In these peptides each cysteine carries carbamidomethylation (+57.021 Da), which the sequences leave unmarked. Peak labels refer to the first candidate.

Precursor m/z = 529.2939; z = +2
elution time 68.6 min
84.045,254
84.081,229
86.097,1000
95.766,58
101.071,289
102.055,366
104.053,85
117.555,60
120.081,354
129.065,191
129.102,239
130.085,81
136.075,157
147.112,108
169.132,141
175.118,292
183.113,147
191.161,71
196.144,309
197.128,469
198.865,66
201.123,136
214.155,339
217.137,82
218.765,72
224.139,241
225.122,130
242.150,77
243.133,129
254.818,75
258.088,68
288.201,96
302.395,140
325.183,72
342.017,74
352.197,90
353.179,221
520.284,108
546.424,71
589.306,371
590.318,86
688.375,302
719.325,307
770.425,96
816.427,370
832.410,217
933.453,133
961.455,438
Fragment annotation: 175.118 = y1 +R | 288.201 = y2 +L | 589.306 = y4 +S(fo)W | 688.375 = y5 +V | 816.427 = y6 +Q | 242.150 = b2 +QI | 224.139 = b2-H2O | 225.122 = b2-NH3 | 352.197 = b3-H2O | 353.179 = b3-NH3 | 101.071 = a1 | 214.155 = a2 | 520.284 = precursor-H2O++ | 84.045 = imm. Q-NH3 | 86.097 = imm. L/I
Rank 1: QIQVS(fo)WLR
Reliability: 90%
Modifications: formylation on S5 | Elemental formula: C48H76N14O13 | Calculated mass: 1056.5716 Da | Matched intensity: 44% | Backbone bonds with an ion: 5 of 7 | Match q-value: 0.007 | Order taken from the database: Q1-I2, S5-W6

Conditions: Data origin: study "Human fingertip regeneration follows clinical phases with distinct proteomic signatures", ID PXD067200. Biological source: Homo sapiens. Enzyme: trypsin. The mass spectrometer used for acquisition was Q Exactive HF.